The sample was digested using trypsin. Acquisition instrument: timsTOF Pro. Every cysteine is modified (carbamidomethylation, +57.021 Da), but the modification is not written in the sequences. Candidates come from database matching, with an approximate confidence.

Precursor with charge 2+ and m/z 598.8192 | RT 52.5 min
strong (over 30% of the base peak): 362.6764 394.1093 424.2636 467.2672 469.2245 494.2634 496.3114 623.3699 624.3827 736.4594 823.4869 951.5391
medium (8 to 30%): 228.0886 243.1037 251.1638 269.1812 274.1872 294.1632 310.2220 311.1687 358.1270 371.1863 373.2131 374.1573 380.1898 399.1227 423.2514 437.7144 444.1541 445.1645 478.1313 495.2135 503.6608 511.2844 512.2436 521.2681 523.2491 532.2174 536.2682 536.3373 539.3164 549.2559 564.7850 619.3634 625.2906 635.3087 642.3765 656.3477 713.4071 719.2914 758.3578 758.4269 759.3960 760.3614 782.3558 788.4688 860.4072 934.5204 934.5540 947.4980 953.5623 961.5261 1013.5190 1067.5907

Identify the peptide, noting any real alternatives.
- MNQSLSLLYK (99%)

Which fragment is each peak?
423.2514 (y3) | 444.1541 (b4-NH3) | 467.2672 (y8-H2O++) | 536.3373 (y4) | 623.3699 (y5) | 736.4594 (y6) | 823.4869 (y7) | 934.5204 (y8-NH3) | 951.5391 (y8)

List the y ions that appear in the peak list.
y3, y4, y5, y6, y7 and y8.

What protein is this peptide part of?
Amyloid-like protein 2 isoform X1 (LOC113061765, A0A6P6LR35, Carassius auratus), residues 548 to 557; it is shared, with other genes numbering 47.

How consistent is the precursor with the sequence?
Referenced to the computed m/z of 598.8208, the error is -2.7 ppm.

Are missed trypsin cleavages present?
No site was missed.